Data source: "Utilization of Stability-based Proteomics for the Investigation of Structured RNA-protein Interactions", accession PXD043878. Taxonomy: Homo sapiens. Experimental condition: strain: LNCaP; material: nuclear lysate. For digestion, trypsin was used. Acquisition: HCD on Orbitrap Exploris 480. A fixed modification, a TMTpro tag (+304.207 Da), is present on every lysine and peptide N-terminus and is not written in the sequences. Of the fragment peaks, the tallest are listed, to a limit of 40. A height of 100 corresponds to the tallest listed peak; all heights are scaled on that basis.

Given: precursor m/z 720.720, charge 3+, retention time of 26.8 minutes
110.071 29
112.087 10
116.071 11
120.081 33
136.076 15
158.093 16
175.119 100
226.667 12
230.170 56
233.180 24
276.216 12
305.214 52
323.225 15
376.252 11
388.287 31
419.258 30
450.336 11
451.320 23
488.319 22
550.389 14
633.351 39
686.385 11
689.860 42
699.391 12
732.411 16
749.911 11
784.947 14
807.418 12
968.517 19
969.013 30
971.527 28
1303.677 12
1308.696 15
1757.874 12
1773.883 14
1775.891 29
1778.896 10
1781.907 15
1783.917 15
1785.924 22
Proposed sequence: NVDSSGNKSVLM[+15.9949]ER (prob. 0.90)
PTMs: oxidation on M12; Chemical formula: C77[13C]14H156N22[15N]4O31S; Share of listed intensity explained: 31%; Cleavages seen: 4 of 13; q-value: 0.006; Source protein: Scaffold attachment factor B1 (SAFB, Q15424); Protein positions: 47-60; Organism: Homo sapiens
Annotation: 112.09 is immonium R-NH3; 158.09 is y1-NH3; 175.12 is y1; 305.21 is whole tag; 419.26 is b1; 633.35 is b3; 686.39 is y6-CH4SO; 699.39 is precursor-CH4SO 3+; 807.42 is b5